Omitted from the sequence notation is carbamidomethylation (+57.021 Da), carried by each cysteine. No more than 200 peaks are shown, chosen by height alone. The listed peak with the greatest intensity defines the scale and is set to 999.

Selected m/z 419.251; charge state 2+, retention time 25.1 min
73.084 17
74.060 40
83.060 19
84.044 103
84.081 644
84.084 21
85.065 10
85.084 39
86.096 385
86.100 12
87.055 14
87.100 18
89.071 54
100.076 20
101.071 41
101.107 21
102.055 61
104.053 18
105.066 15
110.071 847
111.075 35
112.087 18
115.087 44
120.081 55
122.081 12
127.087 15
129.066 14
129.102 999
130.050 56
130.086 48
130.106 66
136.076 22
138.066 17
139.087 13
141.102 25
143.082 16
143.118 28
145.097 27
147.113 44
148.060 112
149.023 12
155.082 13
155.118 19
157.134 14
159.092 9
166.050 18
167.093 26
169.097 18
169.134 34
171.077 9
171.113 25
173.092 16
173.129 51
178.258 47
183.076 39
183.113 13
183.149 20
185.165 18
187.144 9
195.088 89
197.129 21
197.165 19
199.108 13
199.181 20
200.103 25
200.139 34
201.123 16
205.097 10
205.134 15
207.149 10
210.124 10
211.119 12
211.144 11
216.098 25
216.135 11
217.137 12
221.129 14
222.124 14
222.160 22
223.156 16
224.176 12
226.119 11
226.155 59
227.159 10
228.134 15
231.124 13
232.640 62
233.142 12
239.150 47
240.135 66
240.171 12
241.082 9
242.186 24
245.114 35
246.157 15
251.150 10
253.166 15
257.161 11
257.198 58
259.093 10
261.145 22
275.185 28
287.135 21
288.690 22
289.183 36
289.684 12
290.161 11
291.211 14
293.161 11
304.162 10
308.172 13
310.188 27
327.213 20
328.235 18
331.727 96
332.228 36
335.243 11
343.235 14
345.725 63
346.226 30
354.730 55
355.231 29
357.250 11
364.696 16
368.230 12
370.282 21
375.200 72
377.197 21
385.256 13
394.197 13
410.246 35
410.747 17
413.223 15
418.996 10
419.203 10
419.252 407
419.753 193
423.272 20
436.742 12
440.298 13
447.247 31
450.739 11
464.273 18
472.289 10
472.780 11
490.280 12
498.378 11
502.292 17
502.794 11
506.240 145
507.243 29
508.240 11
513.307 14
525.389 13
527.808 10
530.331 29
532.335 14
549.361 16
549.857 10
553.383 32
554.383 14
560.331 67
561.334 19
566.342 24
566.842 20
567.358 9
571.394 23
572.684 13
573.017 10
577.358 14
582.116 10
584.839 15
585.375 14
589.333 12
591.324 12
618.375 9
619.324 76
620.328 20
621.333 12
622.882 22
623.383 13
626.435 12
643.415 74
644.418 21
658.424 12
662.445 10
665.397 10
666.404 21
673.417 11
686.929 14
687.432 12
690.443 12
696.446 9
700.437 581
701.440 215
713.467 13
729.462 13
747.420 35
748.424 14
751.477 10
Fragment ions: 148.06 is y1+ | 261.15 is y2+ | 530.33 is y4+ | 643.42 is y5+ | 700.44 is y6+ | 195.09 is b2+ | 308.17 is b3+ | 464.27 is b4+ | 232.64 is b4++ | 577.36 is b5+ | 289.18 is b5++ | 690.44 is b6+ | 345.73 is b6++ | 130.05 is y1-H2O+ | 513.31 is y4-NH3+ | 290.16 is b3-H2O+ | 447.25 is b4-NH3+ | 560.33 is b5-NH3+ | 673.42 is b6-NH3+ | 167.09 is a2+ | 549.36 is a5+ | 662.45 is a6+ | 410.25 is precursor-H2O++ | 419.25 is precursor++ | 327.21 is int(GIR) | 440.30 is int(GIRL) | 84.04 is imm E-H2O | 86.10 is imm L/I | 102.06 is imm E | 110.07 is imm H | 112.09 is imm R-NH3 | 87.10 is imm L/I iso1 | 111.08 is imm H iso1 | 233.14 is b4++ iso1 | 289.68 is b5++ iso1 | 346.23 is b6++ iso1 | 410.75 is precursor-H2O++ iso1 | 419.75 is precursor++ iso1 | 561.33 is b5-NH3+ iso1 | 644.42 is y5+ iso1 | 701.44 is y6+ iso1
Call: HGIRLLE
Confidence in the match: 99%
Modifications: none | Calculated mass: 836.4868 Da | Explained intensity: 43%

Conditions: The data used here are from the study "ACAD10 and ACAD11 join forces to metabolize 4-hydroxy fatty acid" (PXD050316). Taxonomy: Homo sapiens. Sample details: material: cell lysate affinity pull-down; extract: anti-HA pull-down. The proteins had been digested by Glu-C. Instrument: Orbitrap Fusion Lumos; fragmentation: HCD.